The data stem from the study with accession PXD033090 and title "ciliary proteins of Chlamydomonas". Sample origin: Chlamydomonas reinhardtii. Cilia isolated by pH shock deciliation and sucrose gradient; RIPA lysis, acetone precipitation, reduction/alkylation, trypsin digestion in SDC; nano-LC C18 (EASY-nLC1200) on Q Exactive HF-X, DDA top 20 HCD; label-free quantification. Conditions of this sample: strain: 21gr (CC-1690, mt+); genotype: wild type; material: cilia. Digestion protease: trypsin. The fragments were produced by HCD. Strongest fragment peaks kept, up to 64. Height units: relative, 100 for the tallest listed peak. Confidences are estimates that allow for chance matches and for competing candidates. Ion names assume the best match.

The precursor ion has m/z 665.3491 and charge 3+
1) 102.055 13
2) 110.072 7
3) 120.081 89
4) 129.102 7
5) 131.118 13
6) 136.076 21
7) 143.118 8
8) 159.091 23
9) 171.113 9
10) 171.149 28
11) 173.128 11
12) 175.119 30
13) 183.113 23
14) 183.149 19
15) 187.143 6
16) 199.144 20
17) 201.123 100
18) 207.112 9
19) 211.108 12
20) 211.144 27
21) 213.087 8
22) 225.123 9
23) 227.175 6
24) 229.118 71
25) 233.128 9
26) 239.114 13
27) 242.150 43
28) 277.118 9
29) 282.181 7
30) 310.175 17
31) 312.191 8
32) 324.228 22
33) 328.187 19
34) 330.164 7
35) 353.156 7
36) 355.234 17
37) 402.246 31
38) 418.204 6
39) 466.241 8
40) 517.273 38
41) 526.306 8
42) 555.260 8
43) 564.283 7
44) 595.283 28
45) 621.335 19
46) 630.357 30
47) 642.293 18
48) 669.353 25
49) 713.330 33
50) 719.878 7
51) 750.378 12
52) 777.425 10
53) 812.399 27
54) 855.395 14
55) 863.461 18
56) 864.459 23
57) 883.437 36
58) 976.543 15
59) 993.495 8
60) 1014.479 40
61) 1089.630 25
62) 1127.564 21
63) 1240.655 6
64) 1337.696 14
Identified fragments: 175.119 (y1 +R) | 418.204 (y3 +QD) | 555.260 (y4 +H) | 642.293 (y5 +S) | 713.330 (y6 +A) | 812.399 (y7 +V) | 883.437 (y8 +A) | 1014.479 (y9 +M) | 1127.564 (y10 +L) | 564.283 (y10 2+) | 1240.655 (y11 +L) | 1337.696 (y12 +P) | 669.353 (y12 2+) | 719.878 (y13 2+ +T) | 229.118 (b2 +EV) | 328.187 (b3 +V) | 211.108 (b2-H2O) | 310.175 (b3-H2O) | 102.055 (a1) | 201.123 (a2) | 143.118 (int AV-CO) | 171.113 (int AV) | 171.149 (int VV-CO) | 183.149 (int PL-CO) | 199.144 (int VV) | 211.144 (int PL) | 227.175 (int LL) | 242.150 (int AVA) | 312.191 (int TPL) | 324.228 (int PLL) | 330.164 (int VET) | 353.156 (int SHQ) | 526.306 (int PLLMA) | 110.072 (imm(H))
Shortlist:
- EVVVETPLLMAVASHQDR - 0.99
Monoisotopic mass: 1993.0303 Da
Bond coverage: 14 of 17
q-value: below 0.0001
Protein match: Flagellar associated protein (CHLRE_14g614850v5, A0A2K3CXH6)
Protein's organism: Chlamydomonas reinhardtii